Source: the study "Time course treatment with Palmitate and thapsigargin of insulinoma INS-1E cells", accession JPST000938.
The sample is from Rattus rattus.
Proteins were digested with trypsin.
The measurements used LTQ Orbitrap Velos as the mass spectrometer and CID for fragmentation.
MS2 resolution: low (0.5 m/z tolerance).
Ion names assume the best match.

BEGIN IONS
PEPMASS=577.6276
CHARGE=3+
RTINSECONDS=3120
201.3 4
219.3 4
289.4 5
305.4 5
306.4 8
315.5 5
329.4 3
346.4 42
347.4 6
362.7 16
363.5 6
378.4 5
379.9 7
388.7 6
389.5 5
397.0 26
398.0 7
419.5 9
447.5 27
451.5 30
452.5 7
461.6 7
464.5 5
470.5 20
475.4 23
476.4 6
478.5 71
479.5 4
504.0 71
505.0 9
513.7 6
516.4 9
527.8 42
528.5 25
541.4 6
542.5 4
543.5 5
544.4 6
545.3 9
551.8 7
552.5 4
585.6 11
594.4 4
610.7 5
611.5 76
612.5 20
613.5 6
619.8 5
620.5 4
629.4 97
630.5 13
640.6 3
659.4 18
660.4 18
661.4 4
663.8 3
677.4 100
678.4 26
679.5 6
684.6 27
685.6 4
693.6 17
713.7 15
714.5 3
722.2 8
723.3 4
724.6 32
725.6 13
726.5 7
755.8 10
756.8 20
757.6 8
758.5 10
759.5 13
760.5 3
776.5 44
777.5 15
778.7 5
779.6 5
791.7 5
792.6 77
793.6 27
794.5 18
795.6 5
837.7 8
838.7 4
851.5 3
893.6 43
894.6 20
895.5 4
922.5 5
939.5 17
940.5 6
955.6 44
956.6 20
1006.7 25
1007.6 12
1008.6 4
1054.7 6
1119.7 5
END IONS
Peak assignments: [(289.4, "y2"), (346.4, "y3"), (475.4, "y4"), (677.4, "y6"), (776.5, "y7"), (388.7, "y7++"), (939.5, "y8"), (470.5, "y8++"), (516.4, "b3"), (792.6, "b5"), (397.0, "b5++"), (955.6, "b6"), (478.5, "b6++"), (1054.7, "b7"), (527.8, "b7++"), (585.6, "b8++"), (693.6, "b10++"), (544.4, "y5-H2O"), (545.3, "y5-NH3"), (659.4, "y6-H2O"), (758.5, "y7-H2O"), (759.5, "y7-NH3"), (611.5, "b4-H2O"), (684.6, "b10-H2O++"), (476.4, "y4 13C"), (612.5, "b4-H2O 13C"), (678.4, "y6 13C"), (760.5, "y7-NH3 13C"), (777.5, "y7 13C"), (793.6, "b5 13C"), (940.5, "y8 13C"), (956.6, "b6 13C")]
Leading candidate: [+304.2054]-GPGLYYVDSEGNR
ID confidence: almost certain, 99%
Modified residues: an iTRAQ 8-plex tag on the N-terminus
Theoretical neutral mass: 1729.8578 Da
Matched intensity: 52%
Backbone bonds with an ion: 8 of 12
Neutral mass: 1729.861 Da
Order not fixed by the main ion series: G1-G3, L4-Y5, N12-R13